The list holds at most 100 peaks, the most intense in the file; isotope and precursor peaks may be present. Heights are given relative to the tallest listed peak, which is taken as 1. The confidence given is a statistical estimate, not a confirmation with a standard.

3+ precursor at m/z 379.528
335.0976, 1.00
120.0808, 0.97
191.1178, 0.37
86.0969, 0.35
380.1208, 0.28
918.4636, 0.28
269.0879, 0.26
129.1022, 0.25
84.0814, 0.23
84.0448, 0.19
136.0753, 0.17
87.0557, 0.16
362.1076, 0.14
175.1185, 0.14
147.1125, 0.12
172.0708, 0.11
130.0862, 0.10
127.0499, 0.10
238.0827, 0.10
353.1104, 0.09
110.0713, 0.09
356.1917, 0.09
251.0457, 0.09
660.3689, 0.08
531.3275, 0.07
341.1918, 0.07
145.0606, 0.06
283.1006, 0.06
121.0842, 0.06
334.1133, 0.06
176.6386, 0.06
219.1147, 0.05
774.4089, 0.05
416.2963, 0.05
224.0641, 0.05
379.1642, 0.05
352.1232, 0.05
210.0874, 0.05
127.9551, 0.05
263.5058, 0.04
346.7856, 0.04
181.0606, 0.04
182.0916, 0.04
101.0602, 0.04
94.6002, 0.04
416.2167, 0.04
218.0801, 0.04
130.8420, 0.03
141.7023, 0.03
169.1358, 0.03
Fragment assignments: 175.1185 y1; 416.2963 y3; 531.3275 y4; 660.3689 y5; 774.4089 y6; 416.2167 y7++; 918.4636 y8; 219.1147 b2; 191.1178 a2; 84.0448 Imm-E-H2O; 84.0814 Imm-K-NH3; 86.0969 Imm-L/I; 87.0557 Imm-N; 120.0808 Imm-F; 121.0842 Imm-F iso1
Best hit: AFSGNEDLKR [99%]
Modifications: none
Calculated monoisotopic mass: 1135.5622 Da
Intensity explained: 44%
Backbone bonds with an ion: 7 of 9
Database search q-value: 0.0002
Protein match: Candidate beta-D-/alpha-L-glycosidase Glycoside hydrolase family 43 (Fjoh_3109, A5FFA0)
Species: Flavobacterium johnsoniae
Observed mass: 1135.562 Da
Order taken from the database: A1-F2, L8-K9

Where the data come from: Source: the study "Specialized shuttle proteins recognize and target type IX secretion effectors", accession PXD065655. Sample source (organism): Flavobacterium johnsoniae. The sample: strain: CJ1827 (streptomycin-resistant derivative of ATCC 17061); material: cell lysate; medium: Casitone Yeast Extract (CYE); extract: anti-GFP co-immunoprecipitation after DSSO cross-linking. For digestion, trypsin was used. Spectra from Q Exactive Plus. The software merged each recognised isotope cluster into one peak at charge 1.